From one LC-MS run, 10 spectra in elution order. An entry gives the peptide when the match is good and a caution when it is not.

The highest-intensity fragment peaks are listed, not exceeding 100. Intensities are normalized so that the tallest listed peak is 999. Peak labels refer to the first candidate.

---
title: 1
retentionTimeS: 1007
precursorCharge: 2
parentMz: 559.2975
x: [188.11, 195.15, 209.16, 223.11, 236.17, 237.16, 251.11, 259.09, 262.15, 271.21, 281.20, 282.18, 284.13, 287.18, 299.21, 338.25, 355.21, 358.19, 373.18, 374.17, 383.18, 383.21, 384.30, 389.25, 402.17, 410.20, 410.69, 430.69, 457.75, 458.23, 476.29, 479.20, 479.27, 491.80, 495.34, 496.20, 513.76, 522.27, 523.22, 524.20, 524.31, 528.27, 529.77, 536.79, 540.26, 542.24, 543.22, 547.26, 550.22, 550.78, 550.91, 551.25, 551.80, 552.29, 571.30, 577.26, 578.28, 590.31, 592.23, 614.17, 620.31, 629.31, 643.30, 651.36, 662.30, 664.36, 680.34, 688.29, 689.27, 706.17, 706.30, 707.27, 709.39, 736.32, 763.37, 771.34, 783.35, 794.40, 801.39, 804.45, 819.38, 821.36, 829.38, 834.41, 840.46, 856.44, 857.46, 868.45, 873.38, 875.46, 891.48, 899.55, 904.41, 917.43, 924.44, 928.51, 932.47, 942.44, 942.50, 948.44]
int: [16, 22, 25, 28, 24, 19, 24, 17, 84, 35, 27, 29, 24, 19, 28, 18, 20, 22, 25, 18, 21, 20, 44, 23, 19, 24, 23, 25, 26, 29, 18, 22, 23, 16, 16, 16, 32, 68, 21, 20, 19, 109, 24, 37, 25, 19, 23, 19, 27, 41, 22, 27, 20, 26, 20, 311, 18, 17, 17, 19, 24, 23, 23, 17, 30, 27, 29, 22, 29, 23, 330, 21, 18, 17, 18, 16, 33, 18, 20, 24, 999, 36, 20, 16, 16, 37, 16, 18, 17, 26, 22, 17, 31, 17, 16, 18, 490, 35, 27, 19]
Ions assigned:
mz,ion
262.15,y2 +SR
577.26,y5 +GEE
706.30,y6 +E
819.38,y7 +L
932.47,y8 +L
299.21,b2 +[Carbamidomethyl]-KL
856.44,b7
373.18,y3-H2O
374.17,y3-NH3
688.29,y6-H2O
689.27,y6-NH3
281.20,b2-H2O
282.18,b2-NH3
524.31,b4-NH3
709.39,b6-H2O
271.21,a2
384.30,a3
259.09,internal EE
Top candidate: [Carbamidomethyl]-KLLEGEESR
ID confidence: 0.85
Calculated monoisotopic mass: 1116.5775 Da
Error: +2.6 ppm
Bonds covered: 5 of 8
Observed mass: 1116.580 Da

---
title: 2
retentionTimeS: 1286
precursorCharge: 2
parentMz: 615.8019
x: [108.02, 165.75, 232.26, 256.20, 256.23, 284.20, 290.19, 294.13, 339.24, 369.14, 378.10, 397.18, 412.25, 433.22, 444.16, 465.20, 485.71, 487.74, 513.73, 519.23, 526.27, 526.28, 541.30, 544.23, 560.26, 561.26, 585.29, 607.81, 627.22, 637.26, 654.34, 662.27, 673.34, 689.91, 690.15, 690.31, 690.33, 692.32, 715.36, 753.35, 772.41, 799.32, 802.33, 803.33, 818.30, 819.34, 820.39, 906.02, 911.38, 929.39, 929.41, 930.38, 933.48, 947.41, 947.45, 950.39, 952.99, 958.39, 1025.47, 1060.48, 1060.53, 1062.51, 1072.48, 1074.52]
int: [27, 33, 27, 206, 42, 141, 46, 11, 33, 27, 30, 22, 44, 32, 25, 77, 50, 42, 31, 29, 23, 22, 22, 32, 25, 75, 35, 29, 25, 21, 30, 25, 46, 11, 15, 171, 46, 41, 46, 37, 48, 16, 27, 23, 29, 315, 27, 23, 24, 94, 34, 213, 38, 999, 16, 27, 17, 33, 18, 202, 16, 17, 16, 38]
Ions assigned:
mz,ion
561.26,y4
690.31,y5 +E
819.34,y6 +E
947.41,y7 +Q
1060.48,y8 +L
284.20,b2 +[Carbamidomethyl]-LL
412.25,b3 +Q
541.30,b4 +E
544.23,y4-NH3
802.33,y6-NH3
929.39,y7-H2O
930.38,y7-NH3
465.20,y7-H2O++
256.20,a2
Top candidate: [Carbamidomethyl]-LLQEEEQER
ID confidence: 0.75
Observed mass: 1229.589 Da

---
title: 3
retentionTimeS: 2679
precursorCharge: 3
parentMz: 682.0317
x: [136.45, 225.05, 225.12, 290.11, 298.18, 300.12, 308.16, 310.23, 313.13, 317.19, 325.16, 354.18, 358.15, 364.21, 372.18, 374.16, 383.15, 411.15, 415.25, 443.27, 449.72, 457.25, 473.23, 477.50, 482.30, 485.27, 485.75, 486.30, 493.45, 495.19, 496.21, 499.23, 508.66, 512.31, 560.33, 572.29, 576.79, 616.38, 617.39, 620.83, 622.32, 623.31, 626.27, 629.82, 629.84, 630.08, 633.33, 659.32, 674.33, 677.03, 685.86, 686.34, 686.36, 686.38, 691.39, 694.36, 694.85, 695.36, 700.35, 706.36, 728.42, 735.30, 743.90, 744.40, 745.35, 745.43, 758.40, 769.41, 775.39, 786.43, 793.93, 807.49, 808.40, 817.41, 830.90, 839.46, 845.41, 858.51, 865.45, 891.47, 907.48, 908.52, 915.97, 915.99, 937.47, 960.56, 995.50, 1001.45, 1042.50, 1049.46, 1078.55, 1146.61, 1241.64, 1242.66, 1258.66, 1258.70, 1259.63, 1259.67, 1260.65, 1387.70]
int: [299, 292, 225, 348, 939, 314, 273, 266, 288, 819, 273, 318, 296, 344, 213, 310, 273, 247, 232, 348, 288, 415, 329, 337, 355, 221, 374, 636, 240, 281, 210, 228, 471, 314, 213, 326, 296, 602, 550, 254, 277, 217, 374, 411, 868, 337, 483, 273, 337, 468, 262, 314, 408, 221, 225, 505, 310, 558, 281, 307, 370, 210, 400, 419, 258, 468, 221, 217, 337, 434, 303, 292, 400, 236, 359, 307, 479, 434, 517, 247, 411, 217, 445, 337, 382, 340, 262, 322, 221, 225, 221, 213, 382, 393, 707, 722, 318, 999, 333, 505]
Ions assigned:
mz,ion
616.38,y5
745.43,y6 +E
858.51,y7 +I
1258.66,y11
629.84,y11++
1387.70,y12 +E
694.36,y12++
743.90,y13++ +V
808.40,y14++ +E
786.43,b7
364.21,y6-H2O++
1241.64,y11-NH3
620.83,y11-H2O++
298.18,b3-H2O
865.45,b8-H2O
300.12,internal PSD
744.40,y13++ isotope
1242.66,y11-NH3 isotope
1259.67,y11 isotope
Top candidate: TITLEVEPSDTIENVK[Carbamidomethyl]AK
ID confidence: 0.25
Alternative assignments: TITLEVEPSDTIENVKAK[Carbamidomethyl], probability 0.05
Positional isomers that this scan does not fully resolve.
Observed mass: 2043.073 Da

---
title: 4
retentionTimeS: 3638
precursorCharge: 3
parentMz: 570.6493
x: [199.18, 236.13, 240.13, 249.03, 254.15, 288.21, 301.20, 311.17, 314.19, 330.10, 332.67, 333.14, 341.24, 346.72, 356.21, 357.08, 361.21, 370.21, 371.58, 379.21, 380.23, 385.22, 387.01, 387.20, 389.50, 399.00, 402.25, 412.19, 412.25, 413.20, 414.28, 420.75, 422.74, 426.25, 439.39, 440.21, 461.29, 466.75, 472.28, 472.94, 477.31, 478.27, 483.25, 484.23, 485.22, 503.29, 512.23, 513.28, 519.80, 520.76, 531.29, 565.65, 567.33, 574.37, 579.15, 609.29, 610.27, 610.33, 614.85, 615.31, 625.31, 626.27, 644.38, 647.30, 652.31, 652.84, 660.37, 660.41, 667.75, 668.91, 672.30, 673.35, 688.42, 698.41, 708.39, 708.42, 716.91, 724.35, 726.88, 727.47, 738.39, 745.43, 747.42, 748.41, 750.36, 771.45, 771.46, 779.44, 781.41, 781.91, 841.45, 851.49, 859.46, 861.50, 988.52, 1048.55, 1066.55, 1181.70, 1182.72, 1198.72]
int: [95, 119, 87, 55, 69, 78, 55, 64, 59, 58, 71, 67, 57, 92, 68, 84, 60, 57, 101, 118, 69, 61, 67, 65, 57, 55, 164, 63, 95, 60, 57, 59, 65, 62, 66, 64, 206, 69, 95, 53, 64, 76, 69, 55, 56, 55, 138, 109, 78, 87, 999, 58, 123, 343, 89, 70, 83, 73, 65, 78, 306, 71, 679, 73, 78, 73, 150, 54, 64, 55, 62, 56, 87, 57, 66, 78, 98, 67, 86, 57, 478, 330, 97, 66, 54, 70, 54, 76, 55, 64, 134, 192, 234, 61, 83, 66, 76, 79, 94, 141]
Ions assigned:
mz,ion
288.21,y2 +LR
402.25,y3 +N
531.29,y4 +E
644.38,y5 +L
745.43,y6 +T
859.46,y7 +N
1198.72,y10 +LLL
716.91,y12++ +PH
512.23,b4
625.31,b5 +L
738.39,b6 +L
851.49,b7 +L
426.25,b7++
1066.55,b9 +NT
385.22,y3-NH3
513.28,y4-H2O
841.45,y7-H2O
478.27,y8-NH3++
1181.70,y10-NH3
1048.55,b9-H2O
484.23,a4
461.29,internal PHLL
688.42,internal PHLLLN
Top candidate: YNPHLLLNTLENLR
ID confidence: 0.99
Calculated monoisotopic mass: 1708.9261 Da
Error: +0.0 ppm
Bonds covered: 10 of 13
Observed mass: 1708.926 Da

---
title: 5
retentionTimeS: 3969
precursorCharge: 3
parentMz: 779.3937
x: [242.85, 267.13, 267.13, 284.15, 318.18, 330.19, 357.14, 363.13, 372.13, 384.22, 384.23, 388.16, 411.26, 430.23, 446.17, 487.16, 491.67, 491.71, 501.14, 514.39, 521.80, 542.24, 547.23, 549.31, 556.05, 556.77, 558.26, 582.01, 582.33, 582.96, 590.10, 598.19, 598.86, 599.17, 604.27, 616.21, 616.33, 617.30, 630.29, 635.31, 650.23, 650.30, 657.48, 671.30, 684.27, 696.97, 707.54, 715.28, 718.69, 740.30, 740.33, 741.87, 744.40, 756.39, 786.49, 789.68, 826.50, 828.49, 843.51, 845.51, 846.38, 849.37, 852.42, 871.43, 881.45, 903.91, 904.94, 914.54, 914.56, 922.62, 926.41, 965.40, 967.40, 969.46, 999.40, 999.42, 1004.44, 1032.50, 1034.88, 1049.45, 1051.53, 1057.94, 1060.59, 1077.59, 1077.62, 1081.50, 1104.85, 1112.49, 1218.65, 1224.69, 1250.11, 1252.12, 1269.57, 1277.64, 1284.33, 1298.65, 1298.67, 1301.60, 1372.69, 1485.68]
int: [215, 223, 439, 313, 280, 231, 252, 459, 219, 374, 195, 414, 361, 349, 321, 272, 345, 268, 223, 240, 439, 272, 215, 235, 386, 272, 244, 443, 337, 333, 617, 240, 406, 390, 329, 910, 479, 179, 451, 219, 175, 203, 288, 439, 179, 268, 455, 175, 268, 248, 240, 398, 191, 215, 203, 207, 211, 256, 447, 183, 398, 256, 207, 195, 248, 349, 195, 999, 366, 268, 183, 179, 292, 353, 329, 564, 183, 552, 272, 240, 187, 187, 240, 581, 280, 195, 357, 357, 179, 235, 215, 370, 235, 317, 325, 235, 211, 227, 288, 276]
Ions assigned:
mz,ion
786.49,y7
843.51,y8 +G
914.54,y9 +A
1077.59,y10 +Y
1224.69,y11 +F
871.43,y15++
384.22,b3 +[Carbamidomethyl]-VQV
999.42,b8
1112.49,b9 +I
1060.59,y10-NH3
Top candidate: [Carbamidomethyl]-VQVPNC[Carbamidomethyl]DEIFYAGTGNLLLR
ID confidence: 0.35
Observed mass: 2335.159 Da

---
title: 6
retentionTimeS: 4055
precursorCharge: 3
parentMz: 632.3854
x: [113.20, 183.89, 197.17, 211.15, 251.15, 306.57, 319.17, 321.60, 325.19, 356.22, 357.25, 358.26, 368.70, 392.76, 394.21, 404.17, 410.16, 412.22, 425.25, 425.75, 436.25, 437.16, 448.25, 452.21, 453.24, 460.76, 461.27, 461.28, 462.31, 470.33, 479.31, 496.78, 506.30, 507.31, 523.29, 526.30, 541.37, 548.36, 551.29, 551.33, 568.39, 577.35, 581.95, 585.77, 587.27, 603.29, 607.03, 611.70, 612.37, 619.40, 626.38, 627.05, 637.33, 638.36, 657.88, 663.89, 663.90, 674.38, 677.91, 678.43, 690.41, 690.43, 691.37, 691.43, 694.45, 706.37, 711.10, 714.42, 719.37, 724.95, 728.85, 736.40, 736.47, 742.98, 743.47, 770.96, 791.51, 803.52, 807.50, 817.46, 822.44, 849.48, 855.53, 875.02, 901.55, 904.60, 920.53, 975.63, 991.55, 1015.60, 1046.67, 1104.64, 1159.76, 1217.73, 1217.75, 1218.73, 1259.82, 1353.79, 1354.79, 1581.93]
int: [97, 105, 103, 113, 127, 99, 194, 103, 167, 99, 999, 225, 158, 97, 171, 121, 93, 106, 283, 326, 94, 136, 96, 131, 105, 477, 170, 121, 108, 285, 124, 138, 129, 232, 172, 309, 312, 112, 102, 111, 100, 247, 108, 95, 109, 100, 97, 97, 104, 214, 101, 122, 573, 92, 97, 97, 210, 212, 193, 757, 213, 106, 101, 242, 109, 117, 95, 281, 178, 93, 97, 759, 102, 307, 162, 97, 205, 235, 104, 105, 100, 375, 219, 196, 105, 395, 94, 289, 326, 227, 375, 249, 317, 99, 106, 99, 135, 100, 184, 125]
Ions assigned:
mz,ion
357.25,y3 +PLK
470.33,y4 +L
541.37,y5 +A
678.43,y6 +H
791.51,y7 +L
904.60,y8 +L
975.63,y9 +A
1046.67,y10 +A
1159.76,y11 +L
855.53,y16++
412.22,b3 +[Carbamidomethyl]-KPE
637.33,b5 +PQ
319.17,b5++
736.40,b6 +V
368.70,b6++
849.48,b7 +L
425.25,b7++
920.53,b8 +A
460.76,b8++
991.55,b9 +A
1104.64,b10 +L
1217.73,b11 +L
1354.79,b12 +H
677.91,b12++
875.02,b16++
394.21,b3-H2O
719.37,b6-NH3
626.38,precursor-H2O+++
211.15,internal LP
251.15,internal LH
452.21,internal PEPQ
1218.73,b11 isotope
Top candidate: [Carbamidomethyl]-KPEPQVLAALLHALPLK
ID confidence: 0.80
Alternative assignments: K[Carbamidomethyl]PEPQVLAALLHALPLK, probability 0.05
Positional isomers that this scan does not fully resolve.
Observed mass: 1894.134 Da

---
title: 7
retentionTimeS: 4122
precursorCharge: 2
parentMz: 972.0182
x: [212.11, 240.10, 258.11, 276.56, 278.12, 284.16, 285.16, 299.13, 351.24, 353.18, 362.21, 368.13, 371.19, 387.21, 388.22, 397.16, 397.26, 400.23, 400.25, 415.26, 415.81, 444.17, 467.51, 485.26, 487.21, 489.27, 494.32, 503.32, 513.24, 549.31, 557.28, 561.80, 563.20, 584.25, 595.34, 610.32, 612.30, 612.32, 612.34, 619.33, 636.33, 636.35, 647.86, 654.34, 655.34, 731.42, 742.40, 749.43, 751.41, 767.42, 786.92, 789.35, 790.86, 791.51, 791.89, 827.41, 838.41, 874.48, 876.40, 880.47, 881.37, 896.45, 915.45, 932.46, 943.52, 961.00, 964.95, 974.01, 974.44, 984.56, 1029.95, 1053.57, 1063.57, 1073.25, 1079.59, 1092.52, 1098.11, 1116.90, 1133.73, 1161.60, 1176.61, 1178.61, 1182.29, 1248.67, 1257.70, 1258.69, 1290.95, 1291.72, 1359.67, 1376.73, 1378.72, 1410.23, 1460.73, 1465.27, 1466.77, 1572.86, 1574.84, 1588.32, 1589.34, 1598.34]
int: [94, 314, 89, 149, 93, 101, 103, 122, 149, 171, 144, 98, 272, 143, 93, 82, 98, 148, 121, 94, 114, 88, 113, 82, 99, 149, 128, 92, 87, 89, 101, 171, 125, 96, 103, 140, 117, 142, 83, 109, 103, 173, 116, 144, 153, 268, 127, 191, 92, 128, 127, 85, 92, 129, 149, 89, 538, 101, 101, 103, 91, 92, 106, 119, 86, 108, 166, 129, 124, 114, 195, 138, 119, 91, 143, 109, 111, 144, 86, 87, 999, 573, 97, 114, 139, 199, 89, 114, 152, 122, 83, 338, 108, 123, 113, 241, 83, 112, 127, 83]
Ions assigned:
mz,ion
838.41,y7
1176.61,y10 +PQI
1376.73,y12 +SL
1572.86,y14 +PV
786.92,y14++
258.11,b2 +[Carbamidomethyl]-EA
371.19,b3 +L
654.34,b6 +PVS
767.42,b7 +L
636.35,y11-H2O++
240.10,b2-H2O
353.18,b3-H2O
549.31,b5-H2O
636.33,b6-H2O
749.43,b7-H2O
Top candidate: [Carbamidomethyl]-EALPVSLPQIPC[Carbamidomethyl]LSSFK
ID confidence: 0.30
Alternative assignments: E[Carbamidomethyl]ALPVSLPQIPC[Carbamidomethyl]LSSFK, probability 0.05
Positional isomers that this scan does not fully resolve.
Observed mass: 1942.022 Da

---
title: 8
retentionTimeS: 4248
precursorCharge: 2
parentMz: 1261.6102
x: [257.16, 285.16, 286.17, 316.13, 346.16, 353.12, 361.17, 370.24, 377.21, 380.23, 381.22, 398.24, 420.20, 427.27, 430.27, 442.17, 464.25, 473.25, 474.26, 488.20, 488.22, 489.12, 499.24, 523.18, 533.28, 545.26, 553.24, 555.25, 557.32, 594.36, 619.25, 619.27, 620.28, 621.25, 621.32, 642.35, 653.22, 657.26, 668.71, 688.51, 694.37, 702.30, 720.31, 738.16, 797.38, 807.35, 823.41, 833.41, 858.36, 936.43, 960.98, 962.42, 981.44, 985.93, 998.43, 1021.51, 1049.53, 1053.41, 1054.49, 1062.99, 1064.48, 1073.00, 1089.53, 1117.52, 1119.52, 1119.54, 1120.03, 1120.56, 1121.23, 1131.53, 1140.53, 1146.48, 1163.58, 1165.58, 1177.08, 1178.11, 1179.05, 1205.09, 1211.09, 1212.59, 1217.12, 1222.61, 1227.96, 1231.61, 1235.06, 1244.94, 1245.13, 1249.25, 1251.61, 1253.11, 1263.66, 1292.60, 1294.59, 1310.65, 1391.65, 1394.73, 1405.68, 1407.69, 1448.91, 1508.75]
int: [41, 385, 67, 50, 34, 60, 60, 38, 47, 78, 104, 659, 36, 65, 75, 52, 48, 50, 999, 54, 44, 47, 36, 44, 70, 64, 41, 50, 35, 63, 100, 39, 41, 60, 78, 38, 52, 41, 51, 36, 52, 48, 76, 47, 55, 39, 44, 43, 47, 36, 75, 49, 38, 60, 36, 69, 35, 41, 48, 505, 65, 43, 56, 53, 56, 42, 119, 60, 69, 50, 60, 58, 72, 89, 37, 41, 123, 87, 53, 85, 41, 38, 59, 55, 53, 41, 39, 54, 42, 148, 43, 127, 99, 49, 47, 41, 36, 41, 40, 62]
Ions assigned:
mz,ion
377.21,y3 +ETK
474.26,y4 +P
621.32,y5 +F
1163.58,y10
1292.60,y11 +E
1405.68,y12 +I
1062.99,y18++
1119.54,y19++ +I
285.16,b2 +[Carbamidomethyl]-NL
398.24,b3 +I
642.35,b5 +PF
1117.52,b9
1054.49,y18-NH3++
380.23,b3-H2O
381.22,b3-NH3
1212.59,b10-H2O
257.16,a2
370.24,a3
1089.53,a9
1253.11,precursor-NH3++
488.22,internal PFDQ
619.25,internal PFDQM
720.31,internal PFDQMT
Top candidate: [Carbamidomethyl]-NLIPFDQMTIEDLNEAFPETK
ID confidence: 0.35
Observed mass: 2521.206 Da

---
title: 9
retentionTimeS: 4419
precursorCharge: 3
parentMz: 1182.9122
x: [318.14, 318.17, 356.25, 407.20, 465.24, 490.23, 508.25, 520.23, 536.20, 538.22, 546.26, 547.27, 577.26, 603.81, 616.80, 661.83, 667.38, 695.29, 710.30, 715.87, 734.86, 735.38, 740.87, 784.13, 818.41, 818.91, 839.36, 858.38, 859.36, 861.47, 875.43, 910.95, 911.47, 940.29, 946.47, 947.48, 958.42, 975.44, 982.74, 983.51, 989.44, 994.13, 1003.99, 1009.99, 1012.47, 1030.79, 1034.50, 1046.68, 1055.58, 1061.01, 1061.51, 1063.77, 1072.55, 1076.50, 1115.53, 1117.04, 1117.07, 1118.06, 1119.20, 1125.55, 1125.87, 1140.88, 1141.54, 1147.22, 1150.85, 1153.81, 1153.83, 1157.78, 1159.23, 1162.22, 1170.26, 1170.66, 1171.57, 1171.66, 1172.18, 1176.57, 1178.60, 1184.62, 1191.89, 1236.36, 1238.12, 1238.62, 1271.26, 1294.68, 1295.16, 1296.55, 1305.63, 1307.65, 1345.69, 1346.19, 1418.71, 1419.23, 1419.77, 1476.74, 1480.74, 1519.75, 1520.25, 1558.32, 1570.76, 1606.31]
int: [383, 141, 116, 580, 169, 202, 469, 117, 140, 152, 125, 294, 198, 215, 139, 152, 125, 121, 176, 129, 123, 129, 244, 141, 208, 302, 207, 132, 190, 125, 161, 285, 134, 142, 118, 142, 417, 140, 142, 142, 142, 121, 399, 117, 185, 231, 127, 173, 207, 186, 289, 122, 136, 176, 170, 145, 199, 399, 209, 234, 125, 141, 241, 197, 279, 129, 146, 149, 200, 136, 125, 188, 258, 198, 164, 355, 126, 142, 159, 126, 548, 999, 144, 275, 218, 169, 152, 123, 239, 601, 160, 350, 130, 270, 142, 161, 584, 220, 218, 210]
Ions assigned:
mz,ion
946.47,y7
547.27,y8++ +F
603.81,y9++ +L
818.41,y13++
875.43,y14++ +N
910.95,y15++ +A
1003.99,y17++ +N[Deamidated]A
1061.01,y18++ +N
1238.62,y21++ +LEL
1295.16,y22++ +L
1345.69,y23++ +T
1419.23,y24++ +F
1476.74,y25++ +D
1520.25,y26++ +S
1570.76,y27++ +T
1606.31,y28++ +A
1125.55,y29+++ +Y
1159.23,y30+++ +T
407.20,b4
508.25,b5 +T
710.30,b7 +SD
958.42,b9 +FT
1076.50,y8-NH3
318.14,b3-H2O
490.23,b5-H2O
577.26,b6-H2O
839.36,b8-H2O
818.91,y13++ isotope
947.48,y7 isotope
1061.51,y18++ isotope
1346.19,y23++ isotope
Top candidate: ATYATSDFTLLELNN[Deamidated]AANPAFNLFWAGWDRR
ID confidence: 0.60
Alternative assignments: ATYATSDFTLLELNNAANPAFN[Deamidated]LFWAGWDRR, probability 0.20; ATYATSDFTLLELN[Deamidated]NAANPAFNLFWAGWDRR, probability 0.10
Positional isomers that this scan does not fully resolve.
Observed mass: 3545.715 Da

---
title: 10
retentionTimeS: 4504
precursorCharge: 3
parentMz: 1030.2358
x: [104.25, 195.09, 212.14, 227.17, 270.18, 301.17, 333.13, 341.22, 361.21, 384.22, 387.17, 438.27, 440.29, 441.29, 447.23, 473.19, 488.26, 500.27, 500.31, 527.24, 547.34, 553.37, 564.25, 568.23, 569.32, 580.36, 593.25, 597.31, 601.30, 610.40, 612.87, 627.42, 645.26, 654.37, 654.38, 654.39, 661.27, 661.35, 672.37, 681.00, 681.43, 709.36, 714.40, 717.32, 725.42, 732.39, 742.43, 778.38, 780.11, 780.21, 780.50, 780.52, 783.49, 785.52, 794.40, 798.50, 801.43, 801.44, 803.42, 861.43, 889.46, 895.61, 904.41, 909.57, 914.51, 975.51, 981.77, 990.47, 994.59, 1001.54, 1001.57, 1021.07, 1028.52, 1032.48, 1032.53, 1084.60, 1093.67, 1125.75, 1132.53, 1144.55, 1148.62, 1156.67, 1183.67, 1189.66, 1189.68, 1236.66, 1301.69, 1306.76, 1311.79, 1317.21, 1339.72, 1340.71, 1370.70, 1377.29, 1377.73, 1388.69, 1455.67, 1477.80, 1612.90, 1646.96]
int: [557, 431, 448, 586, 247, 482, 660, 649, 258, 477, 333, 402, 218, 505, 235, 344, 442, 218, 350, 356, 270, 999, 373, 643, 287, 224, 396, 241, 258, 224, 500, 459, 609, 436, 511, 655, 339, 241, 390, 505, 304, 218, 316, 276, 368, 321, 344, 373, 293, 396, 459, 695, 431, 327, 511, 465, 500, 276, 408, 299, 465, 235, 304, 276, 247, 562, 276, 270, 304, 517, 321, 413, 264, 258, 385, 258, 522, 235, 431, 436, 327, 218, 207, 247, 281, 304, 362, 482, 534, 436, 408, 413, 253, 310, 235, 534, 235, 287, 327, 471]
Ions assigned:
mz,ion
1306.76,y12
270.18,b2 +[Carbamidomethyl]-IV
341.22,b3 +A
440.29,b4 +V
553.37,b5 +I
610.40,b6 +G
681.43,b7 +A
780.50,b8 +V
994.59,b10 +VD
1093.67,b11 +V
Top candidate: [Carbamidomethyl]-IVAVIGAVVDVQFDEGLPPILNALEVQGR
ID confidence: 0.40
Observed mass: 3087.686 Da

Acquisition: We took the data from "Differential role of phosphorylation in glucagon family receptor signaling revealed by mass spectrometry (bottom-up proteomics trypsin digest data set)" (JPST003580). Species: Homo sapiens. Sample conditions: strain: FreeStyle 293-F; material: cells; treatment: vehicle (DMSO); time: 10 min. Proteins were digested with trypsin.